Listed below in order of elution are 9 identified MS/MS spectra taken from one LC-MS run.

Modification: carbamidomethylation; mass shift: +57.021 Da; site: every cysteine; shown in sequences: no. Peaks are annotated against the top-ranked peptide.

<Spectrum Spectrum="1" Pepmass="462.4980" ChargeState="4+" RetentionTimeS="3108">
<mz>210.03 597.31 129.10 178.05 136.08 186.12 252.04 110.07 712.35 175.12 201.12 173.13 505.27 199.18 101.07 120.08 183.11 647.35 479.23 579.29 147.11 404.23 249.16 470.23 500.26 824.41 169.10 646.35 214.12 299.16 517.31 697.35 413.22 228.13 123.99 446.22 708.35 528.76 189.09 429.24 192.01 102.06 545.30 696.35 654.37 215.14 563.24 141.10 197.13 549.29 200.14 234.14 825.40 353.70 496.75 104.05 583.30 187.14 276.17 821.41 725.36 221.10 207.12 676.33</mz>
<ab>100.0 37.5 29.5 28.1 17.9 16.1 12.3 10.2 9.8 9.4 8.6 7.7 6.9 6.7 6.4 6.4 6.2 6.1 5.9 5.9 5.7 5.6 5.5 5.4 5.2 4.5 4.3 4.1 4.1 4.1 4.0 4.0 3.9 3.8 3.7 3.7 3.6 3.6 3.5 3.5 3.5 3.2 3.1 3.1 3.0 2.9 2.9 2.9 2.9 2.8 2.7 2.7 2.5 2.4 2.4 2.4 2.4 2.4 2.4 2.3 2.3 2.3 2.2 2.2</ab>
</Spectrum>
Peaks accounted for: 175.12 -> y1+ +R | 276.17 -> y2+ +T | 413.22 -> y3+ +H | 207.12 -> y3++ | 500.26 -> y4+ +S | 597.31 -> y5+ +P | 299.16 -> y5++ | 725.36 -> y6+ +Q | 186.12 -> b2+ +GK | 505.27 -> b9++ | 579.29 -> y5-H2O+ | 708.35 -> y6-NH3+ | 169.10 -> b2-NH3+ | 141.10 -> b3-H2O++ | 496.75 -> b9-NH3++ | 101.07 -> immonium Q | 104.05 -> immonium M | 110.07 -> immonium H
Putative peptide: GKLTNHMINLQPSHTR
Confidence in the match: 99%

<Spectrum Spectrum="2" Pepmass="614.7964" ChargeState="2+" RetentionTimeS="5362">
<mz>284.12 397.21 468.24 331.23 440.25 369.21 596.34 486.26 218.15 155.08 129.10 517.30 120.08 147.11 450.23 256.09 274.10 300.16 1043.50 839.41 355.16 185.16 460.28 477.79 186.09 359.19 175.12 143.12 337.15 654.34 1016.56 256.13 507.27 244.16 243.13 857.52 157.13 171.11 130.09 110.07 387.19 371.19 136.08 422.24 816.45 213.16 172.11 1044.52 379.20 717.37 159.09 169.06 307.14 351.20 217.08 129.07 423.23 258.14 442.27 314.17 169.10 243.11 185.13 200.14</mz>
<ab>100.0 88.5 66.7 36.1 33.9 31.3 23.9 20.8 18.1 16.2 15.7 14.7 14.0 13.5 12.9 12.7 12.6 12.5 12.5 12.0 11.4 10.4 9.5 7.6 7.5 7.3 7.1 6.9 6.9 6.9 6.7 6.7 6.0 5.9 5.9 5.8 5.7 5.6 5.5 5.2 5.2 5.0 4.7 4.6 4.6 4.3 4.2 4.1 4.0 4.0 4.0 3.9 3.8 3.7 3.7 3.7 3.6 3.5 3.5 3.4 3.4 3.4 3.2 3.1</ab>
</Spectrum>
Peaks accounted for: 175.12 -> y1+ +R | 507.27 -> y4+ +GFQ | 654.34 -> y5+ +F | 839.41 -> y7+ +GQ | 1043.50 -> y9+ +GF | 186.09 -> b2+ +GQ | 243.11 -> b3+ +G | 169.06 -> b2-NH3+ | 120.08 -> immonium F
Putative peptide: GQGFGQFGFQR
Confidence in the match: 90%

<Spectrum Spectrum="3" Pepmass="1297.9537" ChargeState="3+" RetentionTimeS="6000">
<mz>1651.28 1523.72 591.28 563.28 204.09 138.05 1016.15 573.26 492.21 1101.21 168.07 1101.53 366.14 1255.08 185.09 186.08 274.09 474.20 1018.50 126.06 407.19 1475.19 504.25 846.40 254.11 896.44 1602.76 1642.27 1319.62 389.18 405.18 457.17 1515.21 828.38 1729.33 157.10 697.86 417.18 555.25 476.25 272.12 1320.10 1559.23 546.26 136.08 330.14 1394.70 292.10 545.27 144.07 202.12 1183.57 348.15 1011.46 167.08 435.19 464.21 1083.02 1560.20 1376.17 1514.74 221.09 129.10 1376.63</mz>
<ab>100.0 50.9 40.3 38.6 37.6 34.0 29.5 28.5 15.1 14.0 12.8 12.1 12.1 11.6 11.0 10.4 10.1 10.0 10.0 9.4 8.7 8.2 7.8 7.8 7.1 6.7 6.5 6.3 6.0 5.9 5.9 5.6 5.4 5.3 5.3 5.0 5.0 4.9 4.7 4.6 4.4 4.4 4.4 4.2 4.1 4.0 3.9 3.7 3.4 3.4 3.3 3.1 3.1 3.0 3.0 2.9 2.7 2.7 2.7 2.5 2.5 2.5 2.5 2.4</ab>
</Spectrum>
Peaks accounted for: 1394.70 -> y13+ | 697.86 -> y13++ | 896.44 -> y18++ | 1018.50 -> y20++ +PF | 1083.02 -> y21++ +E | 1255.08 -> y25++ | 1319.62 -> y26++ +E | 1475.19 -> y29++ +PTL | 1523.72 -> y30++ +P | 1559.23 -> y31++ +A | 1602.76 -> y32++ +S | 1651.28 -> y33++ +P | 1729.33 -> y35++ +GV | 185.09 -> b2+ +SP | 272.12 -> b3+ +S | 435.19 -> b4+ +Y | 492.21 -> b5+ +G | 591.28 -> b6+ +V | 846.40 -> b9+ +PSA | 1514.74 -> y30-H2O++ | 1515.21 -> y30-NH3++ | 1642.27 -> y33-H2O++ | 167.08 -> b2-H2O+ | 254.11 -> b3-H2O+ | 417.18 -> b4-H2O+ | 474.20 -> b5-H2O+ | 573.26 -> b6-H2O+ | 828.38 -> b9-H2O+ | 157.10 -> a2+ | 407.19 -> a4+ | 464.21 -> a5+ | 563.28 -> a6+ | 221.09 -> YG internal | 330.14 -> PSY-H2O internal | 348.15 -> PSY internal | 405.18 -> PSYG internal | 504.25 -> PSYGV internal | 136.08 -> immonium Y
Putative peptide: SPSYGVPSAPPTLEGSAEEPFPGGGEGPRPGPSSEQLNR
Confidence in the match: 90%

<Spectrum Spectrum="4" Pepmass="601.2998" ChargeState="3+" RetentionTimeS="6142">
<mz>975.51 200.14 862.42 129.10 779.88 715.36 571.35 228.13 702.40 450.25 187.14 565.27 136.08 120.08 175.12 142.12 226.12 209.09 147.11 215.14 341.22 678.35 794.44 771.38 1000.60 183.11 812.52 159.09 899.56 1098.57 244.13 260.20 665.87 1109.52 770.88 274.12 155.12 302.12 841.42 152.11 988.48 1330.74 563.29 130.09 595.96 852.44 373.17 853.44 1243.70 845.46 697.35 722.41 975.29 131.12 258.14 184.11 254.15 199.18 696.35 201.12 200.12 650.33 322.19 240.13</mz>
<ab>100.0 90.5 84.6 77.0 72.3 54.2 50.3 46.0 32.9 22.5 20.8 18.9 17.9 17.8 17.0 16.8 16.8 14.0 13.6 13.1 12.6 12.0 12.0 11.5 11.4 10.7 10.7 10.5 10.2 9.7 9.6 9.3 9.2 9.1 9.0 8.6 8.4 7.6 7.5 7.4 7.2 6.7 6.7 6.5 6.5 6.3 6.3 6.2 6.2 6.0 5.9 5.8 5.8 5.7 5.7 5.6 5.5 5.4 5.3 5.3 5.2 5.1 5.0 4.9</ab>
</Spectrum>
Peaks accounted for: 175.12 -> y1+ +R | 322.19 -> y2+ +F | 450.25 -> y3+ +Q | 565.27 -> y4+ +D | 678.35 -> y5+ +L | 841.42 -> y6+ +Y | 988.48 -> y7+ +F | 715.36 -> y11++ | 779.88 -> y12++ +E | 244.13 -> b2+ +DK | 373.17 -> b3+ +E | 770.88 -> y12-H2O++ | 771.38 -> y12-NH3++ | 226.12 -> b2-H2O+ | 120.08 -> immonium F | 136.08 -> immonium Y
Putative peptide: DKEGLRDFYLDQFR
Confidence in the match: 99%
Probable co-eluting peptide: LTGSLSGWTSPKDVILK (3+), giving 147.11 -> y1+ | 215.14 -> b2+ | 260.20 -> y2+ | 812.52 -> y7+ | 899.56 -> y8+ | 1000.60 -> y9+ | 1243.70 -> y11+ | 1330.74 -> y12+

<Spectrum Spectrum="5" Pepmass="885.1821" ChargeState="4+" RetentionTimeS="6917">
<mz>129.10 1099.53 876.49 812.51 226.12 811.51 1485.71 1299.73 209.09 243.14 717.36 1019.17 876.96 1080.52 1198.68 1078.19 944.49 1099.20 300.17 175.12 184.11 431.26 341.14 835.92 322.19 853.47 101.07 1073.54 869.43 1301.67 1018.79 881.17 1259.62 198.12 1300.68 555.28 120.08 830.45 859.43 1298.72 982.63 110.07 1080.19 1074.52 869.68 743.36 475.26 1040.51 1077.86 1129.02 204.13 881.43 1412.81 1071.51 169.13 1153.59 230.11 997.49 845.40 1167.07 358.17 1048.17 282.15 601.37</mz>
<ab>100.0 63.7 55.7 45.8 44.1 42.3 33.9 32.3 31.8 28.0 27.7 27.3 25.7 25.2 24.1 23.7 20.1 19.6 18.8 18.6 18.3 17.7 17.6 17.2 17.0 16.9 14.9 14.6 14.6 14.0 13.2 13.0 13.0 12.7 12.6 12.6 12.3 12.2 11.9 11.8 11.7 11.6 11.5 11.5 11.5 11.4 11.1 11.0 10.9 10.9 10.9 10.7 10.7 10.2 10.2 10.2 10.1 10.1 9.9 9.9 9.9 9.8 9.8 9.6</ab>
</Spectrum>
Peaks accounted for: 175.12 -> y1+ +R | 475.26 -> y4+ +SNV | 717.36 -> y6+ +NQ | 830.45 -> y7+ +L | 944.49 -> y8+ +N | 1073.54 -> y9+ +E | 1259.62 -> y10+ +W | 1485.71 -> y12+ +PE | 743.36 -> y12++ | 1071.51 -> y17++ | 1129.02 -> y18++ +D | 1080.19 -> y28+++ | 1099.20 -> y29+++ +G | 243.14 -> b2+ +NK | 300.17 -> b3+ +G | 1040.51 -> b11+ | 1153.59 -> b12+ +I | 226.12 -> b2-NH3+ | 282.15 -> b3-H2O+ | 555.28 -> PSPVSS internal | 101.07 -> immonium Q | 120.08 -> immonium F | 1080.52 -> y28+++ isotope | 1099.53 -> y29+++ isotope
Putative peptide: NKGPSPVSSEGIKDFFSM(+15.99)KPEWENLNQSNVR
Confidence in the match: 90%

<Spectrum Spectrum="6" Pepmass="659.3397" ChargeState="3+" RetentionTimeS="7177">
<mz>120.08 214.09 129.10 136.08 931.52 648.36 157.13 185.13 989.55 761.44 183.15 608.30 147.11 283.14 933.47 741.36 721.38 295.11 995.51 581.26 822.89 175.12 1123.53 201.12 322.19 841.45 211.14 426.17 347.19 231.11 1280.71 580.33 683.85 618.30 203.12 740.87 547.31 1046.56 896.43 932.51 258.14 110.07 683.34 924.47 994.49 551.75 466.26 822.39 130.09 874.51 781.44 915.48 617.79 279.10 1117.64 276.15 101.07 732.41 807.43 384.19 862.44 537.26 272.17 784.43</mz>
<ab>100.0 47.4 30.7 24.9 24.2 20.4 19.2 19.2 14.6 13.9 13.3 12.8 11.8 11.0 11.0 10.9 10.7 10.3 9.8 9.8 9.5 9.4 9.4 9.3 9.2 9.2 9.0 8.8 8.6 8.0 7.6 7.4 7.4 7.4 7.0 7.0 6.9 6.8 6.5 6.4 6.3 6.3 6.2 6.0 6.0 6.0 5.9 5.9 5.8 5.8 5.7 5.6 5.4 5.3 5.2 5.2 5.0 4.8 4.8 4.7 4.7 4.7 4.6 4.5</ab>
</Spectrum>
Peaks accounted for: 147.11 -> y1+ +K | 276.15 -> y2+ +E | 347.19 -> y3+ +A | 547.31 -> y5+ +SL | 648.36 -> y6+ +T | 761.44 -> y7+ +L | 989.55 -> y9+ +DL | 1117.64 -> y10+ +K | 1280.71 -> y11+ +Y | 784.43 -> y14++ +STV | 841.45 -> y15++ +N | 295.11 -> b2+ +FM(+15.99) | 551.75 -> b9++ | 129.10 -> y1-H2O+ | 130.09 -> y1-NH3+ | 258.14 -> y2-H2O+ | 231.11 -> b2-CH4SO+ | 120.08 -> immonium F | 136.08 -> immonium Y
Putative peptide: FM(+15.99)NSTVYKDLLTSLAEK
Confidence in the match: 99%

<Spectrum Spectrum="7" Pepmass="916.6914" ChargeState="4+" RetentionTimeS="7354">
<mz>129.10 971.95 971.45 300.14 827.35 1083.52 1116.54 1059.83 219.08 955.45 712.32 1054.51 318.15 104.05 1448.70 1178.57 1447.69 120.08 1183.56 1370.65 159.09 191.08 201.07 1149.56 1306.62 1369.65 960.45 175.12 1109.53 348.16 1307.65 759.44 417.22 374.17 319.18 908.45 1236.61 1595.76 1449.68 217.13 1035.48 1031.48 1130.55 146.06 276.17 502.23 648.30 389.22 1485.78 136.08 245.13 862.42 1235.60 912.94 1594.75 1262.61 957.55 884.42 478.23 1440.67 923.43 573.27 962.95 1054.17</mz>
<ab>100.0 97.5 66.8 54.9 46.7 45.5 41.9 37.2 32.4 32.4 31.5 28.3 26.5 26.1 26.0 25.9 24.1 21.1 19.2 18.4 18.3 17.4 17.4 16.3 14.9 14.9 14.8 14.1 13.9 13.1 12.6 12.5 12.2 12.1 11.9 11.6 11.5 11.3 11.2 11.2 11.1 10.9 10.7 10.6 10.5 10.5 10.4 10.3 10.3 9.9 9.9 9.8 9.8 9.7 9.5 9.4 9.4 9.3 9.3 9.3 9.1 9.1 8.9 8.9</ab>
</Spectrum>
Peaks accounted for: 175.12 -> y1+ +R | 319.18 -> y3+ +GS | 712.32 -> y6+ +TYE | 827.35 -> y7+ +D | 955.45 -> y8+ +K | 478.23 -> y8++ | 1054.51 -> y9+ +V | 1183.56 -> y10+ +E | 1369.65 -> y11+ +W | 1440.67 -> y12+ +A | 971.45 -> y16++ | 219.08 -> b2+ +MS | 318.15 -> b3+ +V | 417.22 -> b4+ +V | 1447.69 -> b13+ | 1594.75 -> b14+ +F | 245.13 -> y2-NH3+ | 348.16 -> y6-NH3++ | 962.95 -> y16-NH3++ | 201.07 -> b2-H2O+ | 300.14 -> b3-H2O+ | 191.08 -> a2+ | 389.22 -> a4+ | 276.17 -> FK internal | 374.17 -> PFE internal | 502.23 -> PFEQ internal | 573.27 -> PFEQA internal | 104.05 -> immonium M | 120.08 -> immonium F | 136.08 -> immonium Y | 159.09 -> immonium W | 971.95 -> y16++ isotope | 1370.65 -> y11+ isotope | 1448.70 -> b13+ isotope | 1595.76 -> b14+ isotope
Putative peptide: MSVVAPVREEYADFKPFEQAWEVKDTYEGSR
Confidence in the match: 99%

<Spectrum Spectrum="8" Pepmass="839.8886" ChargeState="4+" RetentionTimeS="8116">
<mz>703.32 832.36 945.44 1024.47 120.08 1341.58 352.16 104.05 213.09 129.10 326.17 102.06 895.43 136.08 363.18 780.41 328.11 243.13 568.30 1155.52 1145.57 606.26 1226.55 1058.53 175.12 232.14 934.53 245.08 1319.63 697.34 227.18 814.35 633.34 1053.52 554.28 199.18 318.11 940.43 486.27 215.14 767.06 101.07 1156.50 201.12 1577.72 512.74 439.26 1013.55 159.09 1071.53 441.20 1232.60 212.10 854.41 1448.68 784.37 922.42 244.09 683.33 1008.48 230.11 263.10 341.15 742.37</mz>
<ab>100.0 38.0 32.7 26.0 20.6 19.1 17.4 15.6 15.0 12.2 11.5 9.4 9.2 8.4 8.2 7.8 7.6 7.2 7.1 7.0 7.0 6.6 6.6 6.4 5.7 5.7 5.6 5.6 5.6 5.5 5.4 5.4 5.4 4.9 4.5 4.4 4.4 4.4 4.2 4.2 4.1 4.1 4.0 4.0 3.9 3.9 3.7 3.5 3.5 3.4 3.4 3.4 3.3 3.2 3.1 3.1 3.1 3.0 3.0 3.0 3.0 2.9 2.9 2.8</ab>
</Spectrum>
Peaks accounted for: 175.12 -> y1+ +R | 232.14 -> y2+ +G | 363.18 -> y3+ +M | 606.26 -> y5+ +NE | 703.32 -> y6+ +P | 352.16 -> y6++ | 832.36 -> y7+ +E | 945.44 -> y8+ +L | 1058.53 -> y9+ +L | 1145.57 -> y10+ +S | 1232.60 -> y11+ +S | 1319.63 -> y12+ +S | 1448.68 -> y13+ +E | 1577.72 -> y14+ +E | 1008.48 -> y18++ | 486.27 -> b4+ | 633.34 -> b5+ +F | 780.41 -> b6+ +F | 895.43 -> b7+ +D | 1024.47 -> b8+ +E | 512.74 -> b8++ | 1155.52 -> b9+ +M | 1226.55 -> b10+ +A | 1341.58 -> b11+ +D | 814.35 -> y7-H2O+ | 199.18 -> LL-CO internal | 201.12 -> SL internal | 212.10 -> PN internal | 213.09 -> DP internal | 215.14 -> LE-CO internal | 227.18 -> LL internal | 230.11 -> TQ internal | 243.13 -> LE internal | 244.09 -> NE internal | 245.08 -> DE internal | 263.10 -> FD internal | 318.11 -> MAD internal | 326.17 -> PDL internal | 328.11 -> DPD internal | 341.15 -> EPN internal | 439.26 -> PDLL internal | 441.20 -> DPDL internal | 568.30 -> PDLLE internal | 697.34 -> PDLLEE internal | 101.07 -> immonium Q | 102.06 -> immonium E | 104.05 -> immonium M | 120.08 -> immonium F
Putative peptide: KTQQFFDEMADPDLLEESSSLLEPNEMGR
Confidence in the match: 99%

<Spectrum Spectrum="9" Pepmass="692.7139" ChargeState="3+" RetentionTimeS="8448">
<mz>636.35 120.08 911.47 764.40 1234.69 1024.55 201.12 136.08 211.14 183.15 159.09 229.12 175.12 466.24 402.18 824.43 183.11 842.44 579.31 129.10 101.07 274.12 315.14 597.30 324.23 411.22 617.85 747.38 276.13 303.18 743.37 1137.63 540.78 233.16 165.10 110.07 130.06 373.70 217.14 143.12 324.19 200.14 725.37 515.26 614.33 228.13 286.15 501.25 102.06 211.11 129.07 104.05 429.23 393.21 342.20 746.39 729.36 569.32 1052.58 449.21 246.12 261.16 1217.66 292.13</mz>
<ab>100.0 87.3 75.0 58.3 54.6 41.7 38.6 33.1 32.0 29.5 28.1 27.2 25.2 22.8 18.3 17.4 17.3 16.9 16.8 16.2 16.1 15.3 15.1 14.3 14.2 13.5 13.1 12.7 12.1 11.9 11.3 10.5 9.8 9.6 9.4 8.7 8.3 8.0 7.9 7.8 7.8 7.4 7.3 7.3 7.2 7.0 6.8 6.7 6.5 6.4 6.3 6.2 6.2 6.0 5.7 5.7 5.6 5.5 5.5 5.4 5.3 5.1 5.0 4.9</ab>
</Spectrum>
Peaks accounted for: 175.12 -> y1+ +R | 303.18 -> y2+ +Q | 466.24 -> y3+ +Y | 636.35 -> y5+ +GL | 764.40 -> y6+ +Q | 911.47 -> y7+ +F | 1024.55 -> y8+ +L | 1137.63 -> y9+ +L | 1234.69 -> y10+ +P | 617.85 -> y10++ | 229.12 -> b2+ +EV | 342.20 -> b3+ +L | 429.23 -> b4+ +S | 743.37 -> b6+ +WQ | 842.44 -> b7+ +V | 1052.58 -> b9+ +PL | 286.15 -> y2-NH3+ | 449.21 -> y3-NH3+ | 747.38 -> y6-NH3+ | 1217.66 -> y10-NH3+ | 211.11 -> b2-H2O+ | 324.19 -> b3-H2O+ | 411.22 -> b4-H2O+ | 597.30 -> b5-H2O+ | 725.37 -> b6-H2O+ | 824.43 -> b7-H2O+ | 102.06 -> a1+ | 201.12 -> a2+ | 183.15 -> PL-CO internal | 200.14 -> QV-CO internal | 211.14 -> PL internal | 228.13 -> QV internal | 233.16 -> LF-CO internal | 246.12 -> SW-CO internal | 261.16 -> LF internal | 274.12 -> SW internal | 276.13 -> FQ internal | 292.13 -> YQ internal | 315.14 -> WQ internal | 324.23 -> PLL internal | 402.18 -> SWQ internal | 501.25 -> SWQV internal | 515.26 -> LSWQ internal | 101.07 -> immonium Q | 120.08 -> immonium F | 136.08 -> immonium Y | 159.09 -> immonium W
Putative peptide: EVLSWQVPLLFQGLYQR
Confidence in the match: 99%

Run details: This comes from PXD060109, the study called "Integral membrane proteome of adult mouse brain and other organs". Sample from Mus musculus. The sample: genotype: wild type; material: forebrain; extract: integral membrane fraction (carbonate-extracted); time: adult. Protease: trypsin.